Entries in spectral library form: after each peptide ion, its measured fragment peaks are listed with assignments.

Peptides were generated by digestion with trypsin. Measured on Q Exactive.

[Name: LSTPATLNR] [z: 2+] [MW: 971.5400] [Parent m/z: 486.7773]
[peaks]
- m/z=70.066 y=73 id=P immonium
- m/z=72.082 y=39
- m/z=74.061 y=61 id=T immonium
- m/z=84.045 y=40
- m/z=84.081 y=9
- m/z=86.097 y=100 id=L/I immonium
- m/z=100.754 y=3
- m/z=101.071 y=9
- m/z=102.056 y=4
- m/z=110.072 y=10
- m/z=115.087 y=9
- m/z=116.071 y=3
- m/z=120.081 y=18
- m/z=129.066 y=8
- m/z=129.102 y=16
- m/z=130.086 y=7
- m/z=136.076 y=23
- m/z=141.102 y=9 id=int PA-CO
- m/z=143.081 y=4
- m/z=147.113 y=12
- m/z=153.102 y=12
- m/z=155.118 y=8
- m/z=158.093 y=3 id=y1-NH3
- m/z=169.097 y=14 id=int PA
- m/z=171.076 y=10
- m/z=171.113 y=4 id=int TP-CO
- m/z=173.129 y=20 id=a2
- m/z=175.119 y=21 id=y1
- m/z=181.097 y=10 id=int TP-H2O
- m/z=183.113 y=27 id=b2-H2O
- m/z=197.128 y=4 id=int TL-H2O
- m/z=199.108 y=8 id=int TP
- m/z=201.123 y=33 id=b2
- m/z=204.091 y=6
- m/z=204.098 y=32
- m/z=204.103 y=5
- m/z=204.107 y=7
- m/z=204.111 y=4
- m/z=211.108 y=3
- m/z=215.139 y=4 id=int TL
- m/z=229.118 y=4
- m/z=235.108 y=4
- m/z=244.166 y=4
- m/z=252.134 y=12 id=int TPA-H2O
- m/z=270.145 y=9 id=int TPA
- m/z=272.172 y=5
- m/z=284.161 y=27 id=b3-H2O
- m/z=289.162 y=3 id=y2
- m/z=336.195 y=10 id=y6++
- m/z=377.714 y=7 id=y7-H2O++
- m/z=402.246 y=4 id=y3
- m/z=459.266 y=3
- m/z=503.294 y=42 id=y4
- m/z=546.300 y=17
- m/z=574.331 y=37 id=y5
- m/z=645.368 y=10
- m/z=654.357 y=5 id=y6-NH3
- m/z=671.384 y=95 id=y6
- m/z=731.391 y=3
- m/z=732.338 y=4
- m/z=744.435 y=9
- m/z=772.432 y=11 id=y7
- m/z=841.453 y=3 id=y8-H2O
- m/z=859.462 y=10 id=y8
Confidence: near certain, 99%

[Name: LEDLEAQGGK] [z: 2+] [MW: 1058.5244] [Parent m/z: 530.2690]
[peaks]
- m/z=74.061 y=3
- m/z=84.045 y=5 id=E-H2O immonium
- m/z=84.082 y=10 id=K-NH3 immonium
- m/z=86.097 y=100 id=L/I immonium
- m/z=101.072 y=3 id=Q immonium
- m/z=102.056 y=11 id=E immonium
- m/z=110.072 y=12
- m/z=120.081 y=5
- m/z=129.103 y=14 id=y1-H2O
- m/z=129.407 y=1
- m/z=130.087 y=6 id=y1-NH3
- m/z=131.118 y=4
- m/z=136.076 y=5
- m/z=147.113 y=6 id=y1
- m/z=173.129 y=2
- m/z=175.119 y=1
- m/z=183.077 y=1
- m/z=187.145 y=1
- m/z=197.129 y=4
- m/z=201.124 y=6 id=int DL-CO
- m/z=204.135 y=1 id=y2
- m/z=215.140 y=38 id=a2
- m/z=225.124 y=1 id=b2-H2O
- m/z=227.103 y=1
- m/z=229.119 y=4 id=int DL
- m/z=242.150 y=3
- m/z=243.134 y=16 id=b2
- m/z=245.077 y=3 id=int ED
- m/z=251.069 y=1
- m/z=258.145 y=1
- m/z=261.156 y=12 id=y3
- m/z=340.151 y=1 id=b3-H2O
- m/z=358.162 y=11 id=b3
- m/z=372.188 y=4 id=y4-NH3
- m/z=389.214 y=6 id=y4
- m/z=429.199 y=3 id=int DLEA
- m/z=460.252 y=13 id=y5
- m/z=571.284 y=1 id=y6-H2O
- m/z=589.295 y=8 id=y6
- m/z=702.379 y=4 id=y7
- m/z=749.394 y=1
- m/z=769.332 y=1
- m/z=817.406 y=21 id=y8
- m/z=847.395 y=1
- m/z=848.398 y=3
- m/z=946.449 y=6 id=y9
Confidence: near certain, 99%

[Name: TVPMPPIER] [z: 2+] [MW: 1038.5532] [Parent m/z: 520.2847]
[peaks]
- m/z=72.082 y=36 id=V immonium
- m/z=74.061 y=4 id=a1
- m/z=84.045 y=15 id=E-H2O immonium
- m/z=84.082 y=19
- m/z=86.097 y=100 id=L/I immonium
- m/z=87.056 y=5
- m/z=101.072 y=13
- m/z=102.055 y=11 id=E immonium
- m/z=104.053 y=3 id=M immonium
- m/z=110.072 y=15
- m/z=116.071 y=5
- m/z=120.081 y=18
- m/z=129.102 y=23
- m/z=130.086 y=10
- m/z=136.076 y=42
- m/z=141.102 y=5
- m/z=143.118 y=5
- m/z=147.113 y=12
- m/z=149.045 y=5
- m/z=153.102 y=23
- m/z=157.097 y=6
- m/z=158.092 y=4 id=y1-NH3
- m/z=159.113 y=10
- m/z=166.086 y=3
- m/z=167.056 y=6
- m/z=169.097 y=4
- m/z=169.134 y=3
- m/z=173.129 y=53 id=a2
- m/z=175.119 y=14 id=y1
- m/z=185.092 y=5
- m/z=187.108 y=19
- m/z=197.128 y=4
- m/z=199.181 y=6
- m/z=201.106 y=37
- m/z=201.123 y=15 id=b2
- m/z=203.103 y=5
- m/z=204.747 y=9
- m/z=209.103 y=4
- m/z=229.101 y=17
- m/z=229.118 y=5
- m/z=233.132 y=4
- m/z=238.119 y=5
- m/z=240.134 y=5
- m/z=249.160 y=23
- m/z=256.129 y=3
- m/z=258.144 y=3
- m/z=277.155 y=8
- m/z=299.062 y=17
- m/z=300.061 y=12
- m/z=306.179 y=17 id=y5++
- m/z=328.114 y=6
- m/z=416.036 y=4
- m/z=436.230 y=4
- m/z=497.319 y=3
- m/z=507.267 y=9
- m/z=514.299 y=11 id=y4
- m/z=578.304 y=9
- m/z=594.325 y=4 id=y5-NH3
- m/z=611.352 y=55 id=y5
- m/z=626.363 y=9
- m/z=675.357 y=15
- m/z=742.392 y=4 id=y6
- m/z=762.390 y=14
- m/z=839.445 y=22 id=y7
Confidence: near certain, 99%